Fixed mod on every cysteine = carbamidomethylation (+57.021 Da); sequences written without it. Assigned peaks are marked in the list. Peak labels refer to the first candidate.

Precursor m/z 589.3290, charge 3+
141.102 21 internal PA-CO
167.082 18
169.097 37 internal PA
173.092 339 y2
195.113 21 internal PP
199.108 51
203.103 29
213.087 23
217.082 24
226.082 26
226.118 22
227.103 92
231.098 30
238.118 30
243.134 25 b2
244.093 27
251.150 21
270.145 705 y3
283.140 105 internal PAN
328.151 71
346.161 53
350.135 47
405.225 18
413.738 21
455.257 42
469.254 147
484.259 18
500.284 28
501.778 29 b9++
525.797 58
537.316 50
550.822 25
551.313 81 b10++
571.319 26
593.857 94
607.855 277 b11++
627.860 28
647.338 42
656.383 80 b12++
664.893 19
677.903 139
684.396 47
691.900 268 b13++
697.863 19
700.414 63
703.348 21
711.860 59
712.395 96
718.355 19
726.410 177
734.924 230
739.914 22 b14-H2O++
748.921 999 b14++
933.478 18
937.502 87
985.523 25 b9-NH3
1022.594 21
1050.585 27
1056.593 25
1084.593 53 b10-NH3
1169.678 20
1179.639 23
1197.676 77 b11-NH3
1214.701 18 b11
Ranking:
- LERAFRGATVLPANPPG - 99%
Modified residues: none
Chemical formula: C79H128N24O22
Calculated mass: 1764.9635 Da
Mass error: +0.9 ppm
Share of listed intensity explained: 58%
Cleavages seen: 8 of 16
From protein: Oxysterol-binding protein 1 (Osbp, Q3B7Z2)
Position in protein: 316-332
Protein's organism: Mus musculus
Observed mass: 1764.965 Da
Residues the ladder does not order: L1-E2, R3-T9, P16-G17

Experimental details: No protease was added before measurement. The data come from Q Exactive.